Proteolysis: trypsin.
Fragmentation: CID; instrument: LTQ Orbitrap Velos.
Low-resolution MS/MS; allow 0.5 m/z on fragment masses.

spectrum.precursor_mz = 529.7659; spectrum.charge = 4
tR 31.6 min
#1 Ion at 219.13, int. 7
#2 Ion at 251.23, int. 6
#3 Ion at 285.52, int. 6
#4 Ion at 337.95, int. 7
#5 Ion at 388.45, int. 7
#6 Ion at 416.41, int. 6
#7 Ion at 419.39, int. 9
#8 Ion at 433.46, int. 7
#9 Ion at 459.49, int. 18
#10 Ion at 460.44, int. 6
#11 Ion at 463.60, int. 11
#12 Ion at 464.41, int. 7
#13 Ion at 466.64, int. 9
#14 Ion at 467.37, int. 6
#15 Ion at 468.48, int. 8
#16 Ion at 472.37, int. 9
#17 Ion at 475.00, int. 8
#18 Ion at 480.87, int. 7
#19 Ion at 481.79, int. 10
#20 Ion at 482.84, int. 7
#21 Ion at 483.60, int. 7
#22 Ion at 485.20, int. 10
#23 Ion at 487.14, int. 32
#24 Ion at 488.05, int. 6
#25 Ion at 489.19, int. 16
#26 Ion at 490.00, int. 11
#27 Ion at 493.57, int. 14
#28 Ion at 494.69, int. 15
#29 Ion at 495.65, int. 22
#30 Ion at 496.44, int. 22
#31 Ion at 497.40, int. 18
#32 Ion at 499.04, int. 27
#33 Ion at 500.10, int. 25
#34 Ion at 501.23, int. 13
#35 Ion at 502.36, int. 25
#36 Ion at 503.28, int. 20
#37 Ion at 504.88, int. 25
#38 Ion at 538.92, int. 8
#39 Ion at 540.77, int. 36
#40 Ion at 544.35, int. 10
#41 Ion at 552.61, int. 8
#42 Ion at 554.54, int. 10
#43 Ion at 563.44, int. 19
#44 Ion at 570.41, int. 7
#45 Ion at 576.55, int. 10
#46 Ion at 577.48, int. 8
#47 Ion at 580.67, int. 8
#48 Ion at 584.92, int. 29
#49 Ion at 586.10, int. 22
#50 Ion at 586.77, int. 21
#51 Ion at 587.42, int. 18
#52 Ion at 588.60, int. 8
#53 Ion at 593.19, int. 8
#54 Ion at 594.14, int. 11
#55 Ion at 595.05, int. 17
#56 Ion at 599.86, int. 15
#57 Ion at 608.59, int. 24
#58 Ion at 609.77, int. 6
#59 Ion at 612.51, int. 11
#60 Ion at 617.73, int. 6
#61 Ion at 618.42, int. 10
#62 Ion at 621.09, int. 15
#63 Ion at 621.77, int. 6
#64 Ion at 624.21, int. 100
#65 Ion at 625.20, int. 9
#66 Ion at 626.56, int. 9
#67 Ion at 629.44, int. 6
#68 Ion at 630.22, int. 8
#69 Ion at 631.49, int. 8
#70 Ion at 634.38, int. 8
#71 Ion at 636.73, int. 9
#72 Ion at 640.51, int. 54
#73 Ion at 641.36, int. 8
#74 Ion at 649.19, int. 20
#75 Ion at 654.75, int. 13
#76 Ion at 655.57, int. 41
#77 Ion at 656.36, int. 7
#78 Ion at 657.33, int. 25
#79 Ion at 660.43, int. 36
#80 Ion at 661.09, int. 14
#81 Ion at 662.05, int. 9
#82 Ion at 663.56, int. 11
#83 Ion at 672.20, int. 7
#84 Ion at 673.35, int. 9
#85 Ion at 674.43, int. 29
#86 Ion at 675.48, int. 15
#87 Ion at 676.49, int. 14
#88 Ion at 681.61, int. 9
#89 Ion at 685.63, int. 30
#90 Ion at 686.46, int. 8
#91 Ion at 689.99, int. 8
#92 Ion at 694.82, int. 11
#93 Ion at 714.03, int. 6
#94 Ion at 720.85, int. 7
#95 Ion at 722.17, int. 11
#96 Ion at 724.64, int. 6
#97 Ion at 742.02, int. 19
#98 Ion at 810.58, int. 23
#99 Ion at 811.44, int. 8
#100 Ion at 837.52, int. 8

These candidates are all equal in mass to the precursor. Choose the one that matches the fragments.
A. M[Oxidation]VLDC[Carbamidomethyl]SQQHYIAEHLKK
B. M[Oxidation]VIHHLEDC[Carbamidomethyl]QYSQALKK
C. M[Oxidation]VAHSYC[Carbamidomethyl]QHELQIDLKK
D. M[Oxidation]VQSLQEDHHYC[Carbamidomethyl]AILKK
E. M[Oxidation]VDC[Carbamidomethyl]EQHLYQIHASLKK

Answer: B, M[Oxidation]VIHHLEDC[Carbamidomethyl]QYSQALKK. Compare the matched b and y ions: 12 for A, 25 for B, 15 for C, 10 for D and 9 for E.

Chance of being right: 99%
Labelled peaks:
* 219.13 = a2
* 388.45 = y3
* 459.49 = y4
* 460.44 = y4 isotope
* 487.14 = b8-H2O++
* 540.77 = y13+++
* 563.44 = y9++
* 570.41 = y5-NH3
* 587.42 = y5
* 588.60 = y5 isotope
* 621.09 = y10++
* 624.21 = y15+++
* 634.38 = b5
* 640.51 = b10++
* 674.43 = y6
* 675.48 = y6 isotope
* 685.63 = y11++
* 742.02 = y12++
* 810.58 = y13++
* 837.52 = y7